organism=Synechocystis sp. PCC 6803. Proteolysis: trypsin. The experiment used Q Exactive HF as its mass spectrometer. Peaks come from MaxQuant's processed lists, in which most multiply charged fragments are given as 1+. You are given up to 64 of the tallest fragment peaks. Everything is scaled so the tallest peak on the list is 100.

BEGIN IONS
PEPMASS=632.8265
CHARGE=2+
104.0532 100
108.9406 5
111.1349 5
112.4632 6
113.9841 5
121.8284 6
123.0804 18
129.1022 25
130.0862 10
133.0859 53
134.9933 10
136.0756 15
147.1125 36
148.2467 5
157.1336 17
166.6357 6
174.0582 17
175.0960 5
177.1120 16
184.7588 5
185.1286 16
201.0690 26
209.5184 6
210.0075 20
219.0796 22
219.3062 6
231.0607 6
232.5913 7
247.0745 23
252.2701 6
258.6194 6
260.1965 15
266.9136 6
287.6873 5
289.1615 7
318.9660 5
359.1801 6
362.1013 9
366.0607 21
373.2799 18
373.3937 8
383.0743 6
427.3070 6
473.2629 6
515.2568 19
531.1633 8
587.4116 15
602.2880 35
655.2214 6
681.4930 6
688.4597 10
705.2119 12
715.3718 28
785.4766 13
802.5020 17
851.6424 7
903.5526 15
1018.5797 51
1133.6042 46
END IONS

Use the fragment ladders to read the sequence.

With m/z 632.8265 and charge 2+, the precursor has a neutral mass of 1263.638 Da.

Stepping through the y ions from the C-terminus, beginning from water plus a proton (19.018):
y1 147.1125: +128.0947 = K
y2 260.1965: +113.0840 = L/I
y3 373.2799: +113.0834 = L/I
y5 587.4116: +214.1317 = maybe L/I + T; order not shown
y6 688.4597: +101.0481 = T
y7 802.5020: +114.0423 = N
y8 903.5526: +101.0506 = T
y9 1018.5797: +115.0271 = D
y10 1133.6042: +115.0245 = D
Last y ion to MH+: 131.04 = M

We read the b series from the N-terminus, starting from a proton (1.007):
b2 247.0745: +246.0672 = maybe D + M; order not shown
b3 362.1013: +115.0268 = D

These singly charged ions give only part of the sequence: MDDTNT{214.1317}LLK. Each L may be isoleucine.

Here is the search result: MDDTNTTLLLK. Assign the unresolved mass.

The gap of 214.1317 is TL, calculated 214.132.
Peptide mass: 1263.638 Da (calculated).

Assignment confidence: very strong, 99%
Annotation:
104.0532,imm(M)
129.1022,y1-H2O
130.0862,y1-NH3
147.1125,y1
219.0796,a2
231.0607,int DD
247.0745,b2
260.1965,y2
362.1013,b3
373.2799,y3
587.4116,y5
688.4597,y6
785.4766,y7-NH3
802.5020,y7
903.5526,y8
1018.5797,y9
1133.6042,y10